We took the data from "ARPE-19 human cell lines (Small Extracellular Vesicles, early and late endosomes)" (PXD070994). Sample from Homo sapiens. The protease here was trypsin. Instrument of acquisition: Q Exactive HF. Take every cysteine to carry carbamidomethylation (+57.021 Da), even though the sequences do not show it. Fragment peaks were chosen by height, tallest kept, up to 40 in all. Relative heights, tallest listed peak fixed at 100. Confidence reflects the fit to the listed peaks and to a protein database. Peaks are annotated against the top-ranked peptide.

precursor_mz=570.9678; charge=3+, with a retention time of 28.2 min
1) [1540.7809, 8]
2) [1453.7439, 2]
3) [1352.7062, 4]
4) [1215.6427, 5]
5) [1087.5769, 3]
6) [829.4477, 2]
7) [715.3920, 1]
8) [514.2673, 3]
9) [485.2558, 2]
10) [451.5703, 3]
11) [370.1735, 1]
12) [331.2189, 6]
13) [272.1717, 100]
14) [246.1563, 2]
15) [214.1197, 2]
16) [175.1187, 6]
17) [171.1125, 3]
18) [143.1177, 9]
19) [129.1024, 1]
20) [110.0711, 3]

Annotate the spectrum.
175.12 y1; 331.22 y2; 1087.58 y9; 1215.64 y10; 1352.71 y11; 1453.74 y12; 1540.78 y13; 514.27 y13+++; 171.11 b2; 485.26 y4-H2O; 143.12 a2; 110.07 imm H

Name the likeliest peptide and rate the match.
1) AVSTHQITQLEGDRR, very strong, 99%